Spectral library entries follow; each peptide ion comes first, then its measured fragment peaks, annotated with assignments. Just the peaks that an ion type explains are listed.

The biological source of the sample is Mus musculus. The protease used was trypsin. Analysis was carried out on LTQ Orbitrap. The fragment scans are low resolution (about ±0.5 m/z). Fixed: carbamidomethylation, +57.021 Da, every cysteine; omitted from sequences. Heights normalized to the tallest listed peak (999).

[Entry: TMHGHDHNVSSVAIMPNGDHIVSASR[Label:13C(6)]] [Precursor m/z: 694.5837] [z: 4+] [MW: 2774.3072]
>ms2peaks
1) 465.97   283 b8^2
2) 515.46   999 b9^2
3) 525.40   177 y5
4) 558.80   227 b10^2
5) 579.94   866 y11^2
6) 602.57   221 b11^2
7) 645.58   748 y12^2
8) 651.77   350 b12^2
9) 678.28   243 b13-H2O^2
10) 679.11   563 b6
11) 687.37   531 b13^2
12) 702.15   179 y13^2
13) 737.38   882 y14^2
14) 744.12   468 b14^2
15) 786.92   207 y15^2
16) 803.06   161 y23^3
17) 809.68   410 b15^2
18) 830.74   313 y16^2
19) 874.27   894 y17^2
20) 1158.76   289 y11
Certainty: high